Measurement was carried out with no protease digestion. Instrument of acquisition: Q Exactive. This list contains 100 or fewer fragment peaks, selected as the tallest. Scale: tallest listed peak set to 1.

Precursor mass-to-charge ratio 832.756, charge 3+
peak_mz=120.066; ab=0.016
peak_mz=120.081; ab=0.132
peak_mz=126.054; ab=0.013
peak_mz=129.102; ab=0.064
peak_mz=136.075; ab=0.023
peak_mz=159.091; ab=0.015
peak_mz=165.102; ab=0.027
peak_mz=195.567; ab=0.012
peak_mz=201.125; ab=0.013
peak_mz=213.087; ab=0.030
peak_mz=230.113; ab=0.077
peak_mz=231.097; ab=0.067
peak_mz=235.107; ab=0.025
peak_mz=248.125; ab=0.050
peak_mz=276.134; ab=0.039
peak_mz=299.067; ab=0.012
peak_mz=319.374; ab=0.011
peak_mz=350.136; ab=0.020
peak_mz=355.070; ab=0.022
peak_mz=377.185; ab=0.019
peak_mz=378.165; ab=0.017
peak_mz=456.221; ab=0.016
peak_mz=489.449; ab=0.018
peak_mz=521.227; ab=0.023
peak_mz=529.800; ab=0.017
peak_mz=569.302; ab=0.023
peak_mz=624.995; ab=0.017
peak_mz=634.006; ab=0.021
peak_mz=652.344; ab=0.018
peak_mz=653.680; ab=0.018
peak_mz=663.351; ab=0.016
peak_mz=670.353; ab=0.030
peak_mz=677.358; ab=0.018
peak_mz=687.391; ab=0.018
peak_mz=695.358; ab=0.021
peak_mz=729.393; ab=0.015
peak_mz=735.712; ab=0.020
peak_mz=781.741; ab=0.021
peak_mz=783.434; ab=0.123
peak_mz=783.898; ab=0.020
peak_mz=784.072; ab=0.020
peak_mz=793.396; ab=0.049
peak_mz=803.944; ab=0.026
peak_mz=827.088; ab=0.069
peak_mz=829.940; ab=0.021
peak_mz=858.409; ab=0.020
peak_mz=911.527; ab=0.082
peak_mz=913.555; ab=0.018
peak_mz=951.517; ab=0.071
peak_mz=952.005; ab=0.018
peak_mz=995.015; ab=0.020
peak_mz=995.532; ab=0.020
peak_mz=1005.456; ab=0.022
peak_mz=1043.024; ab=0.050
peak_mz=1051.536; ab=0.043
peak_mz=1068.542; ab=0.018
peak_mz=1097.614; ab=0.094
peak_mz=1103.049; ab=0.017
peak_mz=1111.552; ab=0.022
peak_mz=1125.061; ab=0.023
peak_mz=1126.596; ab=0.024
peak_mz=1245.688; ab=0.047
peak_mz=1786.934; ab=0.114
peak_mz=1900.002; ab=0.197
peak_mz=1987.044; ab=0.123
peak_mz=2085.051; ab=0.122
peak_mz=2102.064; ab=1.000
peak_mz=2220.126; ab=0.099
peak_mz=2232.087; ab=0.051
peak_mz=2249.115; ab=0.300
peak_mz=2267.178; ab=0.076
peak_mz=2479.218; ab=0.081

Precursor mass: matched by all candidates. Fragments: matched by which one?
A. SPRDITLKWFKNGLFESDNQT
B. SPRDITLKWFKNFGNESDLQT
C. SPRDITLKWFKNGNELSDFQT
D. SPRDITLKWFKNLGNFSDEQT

Option C: SPRDITLKWFKNGNELSDFQT. Series b and y, matched ions: 10 for A, 11 for B, 15 for C and 10 for D.

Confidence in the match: very strong
Labelled peaks: 120.07 (y1), 248.13 (y2), 456.22 (b4), 569.30 (b5), 670.35 (b6), 783.43 (b7), 911.53 (b8), 1097.61 (b9), 1786.93 (b15), 1900.00 (b16), 1987.04 (b17), 2102.06 (b18), 1051.54 (b18^2), 2249.12 (b19), 1125.06 (b19^2), 230.11 (y2-H2O), 231.10 (y2-NH3), 377.19 (y3-H2O), 378.17 (y3-NH3), 652.34 (b6-H2O), 2085.05 (b18-NH3), 1043.02 (b18-NH3^2), 2232.09 (b19-NH3), 827.09 (parent-NH3^3), 201.13 (int. LS), 276.13 (int. FQ), 350.14 (int. SDF), 120.08 (Imm-F), 159.09 (Imm-W)